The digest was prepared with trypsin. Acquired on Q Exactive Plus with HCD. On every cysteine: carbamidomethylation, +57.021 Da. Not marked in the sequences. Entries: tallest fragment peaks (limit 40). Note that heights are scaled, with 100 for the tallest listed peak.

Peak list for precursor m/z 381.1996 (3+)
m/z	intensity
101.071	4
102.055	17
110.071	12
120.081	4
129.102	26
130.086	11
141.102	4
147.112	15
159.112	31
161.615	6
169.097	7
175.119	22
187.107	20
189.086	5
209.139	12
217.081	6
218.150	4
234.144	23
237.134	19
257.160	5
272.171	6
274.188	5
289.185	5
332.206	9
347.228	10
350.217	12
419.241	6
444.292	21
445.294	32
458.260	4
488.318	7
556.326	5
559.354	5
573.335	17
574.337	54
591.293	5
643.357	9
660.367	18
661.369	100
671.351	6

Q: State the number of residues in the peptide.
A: 10 residues long.

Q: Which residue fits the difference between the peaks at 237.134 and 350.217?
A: A residue mass of 113.084, that of leucine or isoleucine (L/I), matches the observed gap of 113.083.

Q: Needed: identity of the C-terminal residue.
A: Lysine, K.

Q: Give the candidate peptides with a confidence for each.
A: HVISNDELSK (confident, 99%)

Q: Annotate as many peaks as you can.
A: Imm-E = 102.055; Imm-H = 110.071; y1-H2O = 129.102; y1-NH3 = 130.086; y1 = 147.112; a2 = 209.139; y2 = 234.144; b2 = 237.134; b3-H2O = 332.206; y3 = 347.228; b3 = 350.217; b4-H2O = 419.241; y4-H2O = 458.260; y5 = 591.293